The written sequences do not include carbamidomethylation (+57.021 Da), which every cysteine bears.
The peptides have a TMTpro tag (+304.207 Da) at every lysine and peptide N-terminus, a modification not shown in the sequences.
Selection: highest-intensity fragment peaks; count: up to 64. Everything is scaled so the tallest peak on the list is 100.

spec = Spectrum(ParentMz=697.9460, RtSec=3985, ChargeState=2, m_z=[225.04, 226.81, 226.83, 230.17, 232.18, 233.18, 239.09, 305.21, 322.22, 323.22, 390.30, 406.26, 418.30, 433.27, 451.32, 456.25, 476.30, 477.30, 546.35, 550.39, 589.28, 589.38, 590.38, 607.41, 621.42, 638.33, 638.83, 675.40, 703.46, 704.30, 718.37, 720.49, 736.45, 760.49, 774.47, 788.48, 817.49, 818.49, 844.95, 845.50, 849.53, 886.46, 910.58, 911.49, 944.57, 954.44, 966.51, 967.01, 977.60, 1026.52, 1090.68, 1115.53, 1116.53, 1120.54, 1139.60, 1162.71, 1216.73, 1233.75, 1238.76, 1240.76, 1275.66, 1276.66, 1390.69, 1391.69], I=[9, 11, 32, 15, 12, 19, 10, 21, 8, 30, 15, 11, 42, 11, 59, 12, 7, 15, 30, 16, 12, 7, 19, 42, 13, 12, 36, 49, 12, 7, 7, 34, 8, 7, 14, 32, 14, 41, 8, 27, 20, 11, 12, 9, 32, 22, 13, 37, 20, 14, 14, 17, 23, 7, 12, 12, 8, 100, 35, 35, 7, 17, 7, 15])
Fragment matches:
451.32,y1+ +K
550.39,y2+ +V
607.41,y3+ +G
720.49,y4+ +L
849.53,y5+ +E
977.60,y6+ +Q
418.30,b1+ +L
546.35,b2+ +Q
675.40,b3+ +E
788.48,b4+ +L
845.50,b5+ +G
944.57,b6+ +V
590.38,y3-NH3+
703.46,y4-NH3+
390.30,a1+
760.49,a4+
305.21,tag ion
Best candidate: LQELGVK (99%)
Modifications: only the fixed ones
Elemental formula: C51[13C]14H113N11[15N]4O17
Calculated monoisotopic mass: 1393.8790 Da
Precursor mass error: -1.1 ppm
Source protein: HemG protein (hemG, Q6MHT4)
Position in protein: 199-205
Protein's organism: Bdellovibrio bacteriovorus
Precursor neutral mass: 1393.877 Da
Residues whose order the peaks leave open: none

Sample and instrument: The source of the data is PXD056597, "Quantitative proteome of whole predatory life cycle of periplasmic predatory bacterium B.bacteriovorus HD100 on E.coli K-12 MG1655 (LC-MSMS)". Biological source: Bdellovibrio bacteriovorus HD100. Recorded for this sample: strain: HD100 and K-12 MG1655; material: cell pellet; genotype: wild type; medium: Ca/HEPES buffer. Digested with trypsin. The data come from Orbitrap Fusion Lumos.